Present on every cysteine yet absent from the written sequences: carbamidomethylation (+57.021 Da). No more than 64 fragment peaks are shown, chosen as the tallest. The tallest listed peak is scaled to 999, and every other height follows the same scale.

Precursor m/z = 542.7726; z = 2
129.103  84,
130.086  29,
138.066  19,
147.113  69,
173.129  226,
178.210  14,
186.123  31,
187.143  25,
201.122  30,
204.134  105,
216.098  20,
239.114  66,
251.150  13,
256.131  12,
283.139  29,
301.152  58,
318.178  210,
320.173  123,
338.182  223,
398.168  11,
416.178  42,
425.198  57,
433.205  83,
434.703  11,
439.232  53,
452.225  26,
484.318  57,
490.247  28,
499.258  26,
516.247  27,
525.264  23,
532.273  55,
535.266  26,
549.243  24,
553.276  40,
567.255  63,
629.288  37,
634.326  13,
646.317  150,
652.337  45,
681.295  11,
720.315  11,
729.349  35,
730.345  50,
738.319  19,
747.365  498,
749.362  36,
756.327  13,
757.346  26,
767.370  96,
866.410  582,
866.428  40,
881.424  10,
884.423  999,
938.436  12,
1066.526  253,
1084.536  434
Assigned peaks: 147.113 = y1 +K, 204.134 = y2 +G, 318.178 = y3 +N, 433.205 = y4 +D, 532.273 = y5 +V, 646.317 = y6 +N, 747.365 = y7 +T, 884.423 = y8 +H, 499.258 = y9++ +L, 201.122 = b2 +SL, 338.182 = b3 +H, 439.232 = b4 +T, 553.276 = b5 +N, 652.337 = b6 +V, 767.370 = b7 +D, 938.436 = b9 +NG, 129.103 = y1-H2O, 130.086 = y1-NH3, 186.123 = y2-H2O, 301.152 = y3-NH3, 416.178 = y4-NH3, 629.288 = y6-NH3, 729.349 = y7-H2O, 730.345 = y7-NH3, 866.410 = y8-H2O, 320.173 = b3-H2O, 535.266 = b5-H2O, 634.326 = b6-H2O, 749.362 = b7-H2O, 173.129 = a2, 1084.536 = precursor, 216.098 = int(TN), 239.114 = int(HT), 251.150 = int(LH), 452.225 = int(HTNV)
Peptide: SLHTNVDNGK
Match confidence: 0.99
Modifications: none
Elemental formula: C44H73N15O17
Mass error: -0.2 ppm
Intensity explained: 86%
Backbone bonds with an ion: 9 of 9
Protein: Voltage-dependent anion-selective channel-like isoform X1 (LOC113507651, A0A7E5WZN8)
Protein positions: 268-277
Taxon: Trichoplusia ni
Precursor neutral mass: 1083.531 Da
Peptide ends: one end was not made by the enzyme

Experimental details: Species listed for the study: Spodoptera frugiperda and Trichoplusia ni. The sample: strain: High Five; material: cells; extract: tryptic peptides, high pH reversed-phase prefractionated; method: MaxQuant Andromeda peak list, HCD FTMS. Digestion of the proteins employed trypsin. Note that fragments of known charge are reported as if singly charged.